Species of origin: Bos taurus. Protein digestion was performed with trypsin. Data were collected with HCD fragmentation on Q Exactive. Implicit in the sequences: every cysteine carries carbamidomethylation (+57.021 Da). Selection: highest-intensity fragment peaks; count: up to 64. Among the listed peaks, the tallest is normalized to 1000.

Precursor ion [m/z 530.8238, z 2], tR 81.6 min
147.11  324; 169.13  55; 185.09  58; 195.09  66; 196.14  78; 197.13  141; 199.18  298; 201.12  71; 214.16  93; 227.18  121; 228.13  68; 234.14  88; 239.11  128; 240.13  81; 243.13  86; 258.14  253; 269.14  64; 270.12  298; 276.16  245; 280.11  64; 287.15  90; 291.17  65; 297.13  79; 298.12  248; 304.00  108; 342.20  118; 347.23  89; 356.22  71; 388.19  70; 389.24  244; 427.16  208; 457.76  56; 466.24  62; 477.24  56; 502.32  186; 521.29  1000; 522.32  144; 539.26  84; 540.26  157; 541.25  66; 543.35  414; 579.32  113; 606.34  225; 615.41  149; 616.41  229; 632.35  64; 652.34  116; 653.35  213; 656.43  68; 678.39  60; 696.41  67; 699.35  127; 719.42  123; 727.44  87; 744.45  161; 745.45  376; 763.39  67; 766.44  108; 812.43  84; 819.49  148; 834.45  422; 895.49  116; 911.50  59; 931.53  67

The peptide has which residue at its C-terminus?
The residue is lysine (K).

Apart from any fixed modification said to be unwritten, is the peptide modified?
The answer is no.

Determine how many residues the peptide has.
Number of residues: 9.

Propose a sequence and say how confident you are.
  QLYLPVLSK, 99%

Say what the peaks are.
y(1) 147.11 | y(2) 234.14 | y(3) 347.23 | y(5) 543.35 | y(6) 656.43 | y(7) 819.49 | b(3)-NH3 388.19 | b(6)-H2O 696.41 | a(2) 214.16

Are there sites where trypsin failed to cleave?
No, none.